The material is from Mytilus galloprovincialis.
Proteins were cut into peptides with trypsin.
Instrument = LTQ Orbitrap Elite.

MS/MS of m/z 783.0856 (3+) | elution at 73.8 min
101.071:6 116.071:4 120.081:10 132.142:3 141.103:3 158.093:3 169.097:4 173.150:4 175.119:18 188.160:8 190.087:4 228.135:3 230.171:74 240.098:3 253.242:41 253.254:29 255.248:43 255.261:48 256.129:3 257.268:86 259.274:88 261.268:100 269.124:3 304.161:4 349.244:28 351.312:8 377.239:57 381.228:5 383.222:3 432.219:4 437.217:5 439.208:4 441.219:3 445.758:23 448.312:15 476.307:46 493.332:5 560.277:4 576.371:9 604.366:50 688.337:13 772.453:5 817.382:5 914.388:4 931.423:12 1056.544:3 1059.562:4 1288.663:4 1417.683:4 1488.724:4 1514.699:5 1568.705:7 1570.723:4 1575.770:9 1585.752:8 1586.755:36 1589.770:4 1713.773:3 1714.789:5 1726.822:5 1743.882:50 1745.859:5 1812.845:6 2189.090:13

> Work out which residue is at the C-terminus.
Arginine [R].

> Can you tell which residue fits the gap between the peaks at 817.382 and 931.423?
Spacing 114.041 -> asparagine (N), residue mass 114.043.

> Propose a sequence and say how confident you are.
(+229.16)-FVQPASAEK(+229.16)NEQQQER
Estimated probability: 99%

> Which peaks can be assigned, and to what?
immonium Q (101.071) | immonium F (120.081) | y(1)-NH3 (158.093) | y(1) (175.119) | tag ion (230.171) | int PAS (256.129) | y(2) (304.161) | a(1) (349.244) | b(1) (377.239) | y(3) (432.219) | a(2) (448.312) | b(2) (476.307) | y(4) (560.277) | a(3) (576.371) | b(3) (604.366) | y(5) (688.337) | b(5) (772.453) | y(6) (817.382) | y(7)-NH3 (914.388) | y(7) (931.423) | b(8) (1059.562) | y(13) (1743.882)

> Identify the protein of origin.
Leucine-rich PPR motif-containing protein, mitochondrial (MGAL_10B060224, A0A8B6CJW3), residues 50 to 65.

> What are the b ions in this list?
b1, b2, b3, b5 and b8.

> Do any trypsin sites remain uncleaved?
It contains 1, located after K9.